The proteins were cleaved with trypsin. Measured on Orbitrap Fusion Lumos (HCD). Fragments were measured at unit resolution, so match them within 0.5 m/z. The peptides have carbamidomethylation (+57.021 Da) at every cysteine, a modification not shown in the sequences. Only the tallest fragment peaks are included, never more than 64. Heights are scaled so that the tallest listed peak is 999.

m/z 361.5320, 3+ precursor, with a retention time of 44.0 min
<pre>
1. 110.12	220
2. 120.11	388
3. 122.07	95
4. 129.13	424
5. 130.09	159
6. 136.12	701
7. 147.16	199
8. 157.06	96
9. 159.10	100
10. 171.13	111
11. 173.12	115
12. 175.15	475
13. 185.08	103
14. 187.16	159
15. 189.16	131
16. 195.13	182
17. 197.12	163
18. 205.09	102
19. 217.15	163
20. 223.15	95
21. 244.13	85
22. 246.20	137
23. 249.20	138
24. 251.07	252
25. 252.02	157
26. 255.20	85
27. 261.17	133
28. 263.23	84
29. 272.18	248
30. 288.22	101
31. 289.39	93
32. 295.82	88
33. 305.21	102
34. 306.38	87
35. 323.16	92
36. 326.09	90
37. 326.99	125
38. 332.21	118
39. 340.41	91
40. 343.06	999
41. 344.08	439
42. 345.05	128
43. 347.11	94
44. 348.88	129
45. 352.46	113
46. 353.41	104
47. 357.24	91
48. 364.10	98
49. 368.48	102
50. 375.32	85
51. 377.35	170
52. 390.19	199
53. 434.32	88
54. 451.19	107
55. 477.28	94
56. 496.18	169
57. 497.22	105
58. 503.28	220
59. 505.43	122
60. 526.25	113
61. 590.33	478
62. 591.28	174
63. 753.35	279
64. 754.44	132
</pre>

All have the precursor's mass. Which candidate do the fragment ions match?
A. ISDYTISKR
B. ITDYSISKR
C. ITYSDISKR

Option B. Match counts for b and y ions: 4 for A, 9 for B and 6 for C.

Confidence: confident, 99%
Fragment assignments:
136.12 → imm. Y
157.06 → y1-H2O
175.15 → y1
197.12 → b2-H2O
295.82 → y5^2
347.11 → b6^2
377.35 → y6^2
390.19 → y3
503.28 → y4
590.33 → y5
591.28 → y5 isotope
753.35 → y6
754.44 → y6 isotope